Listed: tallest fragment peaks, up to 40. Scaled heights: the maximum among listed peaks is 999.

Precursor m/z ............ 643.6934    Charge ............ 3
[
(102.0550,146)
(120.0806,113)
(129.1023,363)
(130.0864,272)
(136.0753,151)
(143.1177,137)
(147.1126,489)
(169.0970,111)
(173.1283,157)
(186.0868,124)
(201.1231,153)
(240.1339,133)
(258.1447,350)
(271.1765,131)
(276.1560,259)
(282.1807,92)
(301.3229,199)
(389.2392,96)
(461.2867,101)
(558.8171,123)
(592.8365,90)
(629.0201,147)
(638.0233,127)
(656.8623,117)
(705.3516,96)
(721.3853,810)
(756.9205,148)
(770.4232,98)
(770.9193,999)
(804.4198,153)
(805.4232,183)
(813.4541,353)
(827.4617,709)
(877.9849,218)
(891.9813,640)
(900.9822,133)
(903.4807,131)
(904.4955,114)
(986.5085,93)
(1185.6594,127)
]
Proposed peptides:
- TVRELVDRTIEEVIEK (prob. 90%)
Molecular formula: C83H145N23O29
Theoretical neutral mass: 1928.0579 Da
Precursor mass error: +0.3 ppm
Explained intensity: 63%
Taxon: Mus musculus
Measured neutral mass: 1928.058 Da
Peak annotations: 102.0550 E immonium; 129.1023 y1-H2O; 130.0864 y1-NH3; 147.1126 y1; 173.1283 a2; 201.1231 b2; 258.1447 y2-H2O; 276.1560 y2; 389.2392 y3; 558.8171 y9++; 638.0233 prec-NH3+++; 656.8623 b11++; 721.3853 b12++; 770.9193 b13++; 827.4617 b14++; 891.9813 b15++

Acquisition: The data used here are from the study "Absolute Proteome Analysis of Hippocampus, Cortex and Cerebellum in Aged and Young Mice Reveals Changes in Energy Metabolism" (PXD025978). Organism(s): Mus musculus. Recorded for this sample: strain: C57BL/10J; extract: SDS lysate, MED FASP LysC and trypsin digest. The peptides come from proteins digested with trypsin. Data were collected with HCD fragmentation on Q Exactive HF.